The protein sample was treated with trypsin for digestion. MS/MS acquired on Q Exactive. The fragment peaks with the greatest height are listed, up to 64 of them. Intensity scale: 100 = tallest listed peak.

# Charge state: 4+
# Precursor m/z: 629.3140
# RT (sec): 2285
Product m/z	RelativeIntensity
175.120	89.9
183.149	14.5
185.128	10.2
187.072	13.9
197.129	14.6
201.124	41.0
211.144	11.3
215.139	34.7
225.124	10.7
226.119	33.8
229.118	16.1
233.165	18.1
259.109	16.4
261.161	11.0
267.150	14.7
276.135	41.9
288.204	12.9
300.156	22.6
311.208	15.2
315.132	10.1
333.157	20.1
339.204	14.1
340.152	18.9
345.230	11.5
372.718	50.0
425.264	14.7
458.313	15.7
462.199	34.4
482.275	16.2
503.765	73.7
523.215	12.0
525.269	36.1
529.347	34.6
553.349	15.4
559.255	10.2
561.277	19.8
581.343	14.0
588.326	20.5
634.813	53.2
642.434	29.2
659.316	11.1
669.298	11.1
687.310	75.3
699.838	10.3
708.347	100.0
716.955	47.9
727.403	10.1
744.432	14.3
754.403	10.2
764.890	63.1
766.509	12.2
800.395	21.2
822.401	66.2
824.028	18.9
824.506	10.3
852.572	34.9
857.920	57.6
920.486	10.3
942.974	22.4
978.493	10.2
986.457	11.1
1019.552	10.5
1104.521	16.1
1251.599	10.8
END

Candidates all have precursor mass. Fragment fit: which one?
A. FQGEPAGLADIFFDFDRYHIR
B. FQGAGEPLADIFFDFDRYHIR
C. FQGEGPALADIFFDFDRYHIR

It's A: FQGEPAGLADIFFDFDRYHIR. For the b and y ions, the match counts are 22 for A, 18 for B and 19 for C.

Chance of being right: 99%
Fragment assignments:
175.120: y1
185.128: int. LA
187.072: int. GE
201.124: int. DI-CO
226.119: int. PAG
229.118: int. DI
233.165: int. IF-CO
259.109: b2-NH3
261.161: int. IF
276.135: b2
288.204: y2
300.156: int. LAD
315.132: int. QGE
333.157: b3
339.204: int. PAGL
372.718: y5²⁺
425.264: y3
462.199: b4
503.765: y7²⁺
525.269: int. PAGLAD
559.255: b5
561.277: y8²⁺
588.326: y4
634.813: y9²⁺
659.316: a7
669.298: b7-H2O
687.310: b7
699.838: y10-NH3²⁺
708.347: y10²⁺
727.403: y5-NH3
744.432: y5
764.890: y11²⁺
800.395: b8
822.401: y12²⁺
857.920: y13²⁺
942.974: y15²⁺
978.493: y16²⁺
986.457: b10
1104.521: y8-NH3
1251.599: y9-NH3